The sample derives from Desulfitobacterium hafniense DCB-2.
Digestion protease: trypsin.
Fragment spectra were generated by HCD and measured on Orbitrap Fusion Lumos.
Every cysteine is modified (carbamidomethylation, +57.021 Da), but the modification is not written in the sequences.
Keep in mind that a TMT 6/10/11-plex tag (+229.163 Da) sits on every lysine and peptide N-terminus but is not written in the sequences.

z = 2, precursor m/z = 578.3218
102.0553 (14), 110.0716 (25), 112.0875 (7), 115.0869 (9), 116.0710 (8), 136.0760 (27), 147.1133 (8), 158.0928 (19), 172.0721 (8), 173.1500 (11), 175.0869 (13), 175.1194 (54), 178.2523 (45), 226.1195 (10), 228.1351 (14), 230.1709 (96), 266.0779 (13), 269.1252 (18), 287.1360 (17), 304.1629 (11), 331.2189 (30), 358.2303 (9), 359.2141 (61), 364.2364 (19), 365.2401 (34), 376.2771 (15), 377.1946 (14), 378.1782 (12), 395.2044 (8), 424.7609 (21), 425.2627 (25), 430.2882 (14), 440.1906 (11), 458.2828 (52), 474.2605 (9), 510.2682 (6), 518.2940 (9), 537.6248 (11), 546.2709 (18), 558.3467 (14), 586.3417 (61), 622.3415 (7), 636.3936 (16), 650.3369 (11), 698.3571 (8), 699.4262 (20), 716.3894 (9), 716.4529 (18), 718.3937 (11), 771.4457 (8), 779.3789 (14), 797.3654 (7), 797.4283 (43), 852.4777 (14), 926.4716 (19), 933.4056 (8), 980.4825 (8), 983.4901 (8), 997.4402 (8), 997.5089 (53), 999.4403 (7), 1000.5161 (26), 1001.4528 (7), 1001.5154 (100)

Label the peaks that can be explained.
* 175.1194 = y1 +R
* 304.1629 = y2 +E
* 698.3571 = y5 +QIH(+15.99)
* 797.4283 = y6 +V
* 359.2141 = b1 +E
* 458.2828 = b2 +V
* 586.3417 = b3 +Q
* 699.4262 = b4 +I
* 852.4777 = b5 +H(+15.99)
* 158.0928 = y1-NH3
* 287.1360 = y2-NH3
* 440.1906 = y3-NH3
* 331.2189 = a1
* 430.2882 = a2
* 558.3467 = a3
* 395.2044 = QIH(+15.99) internal
* 102.0553 = imm E
* 110.0716 = imm H
* 112.0875 = imm R-NH3
* 230.1709 = intact tag

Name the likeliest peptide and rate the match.
EVQIH(+15.99)ER - highly likely, 90%

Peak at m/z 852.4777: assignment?
The identity of the m/z 852.4777 peak is b5: the first 5 residues (EVQIH), charge 1+.